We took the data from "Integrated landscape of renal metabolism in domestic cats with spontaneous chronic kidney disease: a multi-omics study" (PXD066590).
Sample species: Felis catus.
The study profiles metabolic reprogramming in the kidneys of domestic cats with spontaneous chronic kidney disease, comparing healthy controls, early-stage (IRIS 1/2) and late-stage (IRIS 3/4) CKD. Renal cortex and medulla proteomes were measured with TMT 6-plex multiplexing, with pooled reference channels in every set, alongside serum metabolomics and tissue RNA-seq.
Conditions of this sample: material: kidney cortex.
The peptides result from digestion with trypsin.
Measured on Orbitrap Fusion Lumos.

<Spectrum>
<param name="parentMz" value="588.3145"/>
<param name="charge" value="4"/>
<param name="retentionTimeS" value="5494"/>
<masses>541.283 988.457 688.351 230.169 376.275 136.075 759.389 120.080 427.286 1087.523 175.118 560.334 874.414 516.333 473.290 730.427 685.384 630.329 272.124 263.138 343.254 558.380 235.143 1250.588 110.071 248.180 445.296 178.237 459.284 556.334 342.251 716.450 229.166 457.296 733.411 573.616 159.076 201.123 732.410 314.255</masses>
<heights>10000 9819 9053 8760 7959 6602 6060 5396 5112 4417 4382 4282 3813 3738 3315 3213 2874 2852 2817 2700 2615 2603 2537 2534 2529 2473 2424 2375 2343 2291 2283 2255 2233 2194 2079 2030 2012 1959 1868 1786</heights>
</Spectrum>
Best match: ASLSK[+229.1629]LGDVYVNDAFGTAHR (high, 99%)
Modifications: a TMT 6/10/11-plex tag on K5; Error: +0.4 ppm; Share of listed intensity explained: 64%; Cleavages seen: 10 of 19; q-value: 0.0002; Order taken from the database: A1-S2, L3-K5, L6-V9, G16-H19
Assignments:
* 110.071 = imm. H
* 120.080 = imm. F
* 136.075 = imm. Y
* 159.076 = b2
* 175.118 = y1
* 201.123 = int. SL
* 230.169 = intact tag
* 235.143 = int. VY-CO
* 263.138 = int. VY
* 272.124 = int. GDV
* 427.286 = int. SK[+229.1629]-H2O
* 445.296 = int. SK[+229.1629]
* 541.283 = y5
* 558.380 = int. LSK[+229.1629]
* 688.351 = y6
* 716.450 = b5
* 759.389 = y7
* 874.414 = y8
* 988.457 = y9
* 1087.523 = y10
* 1250.588 = y11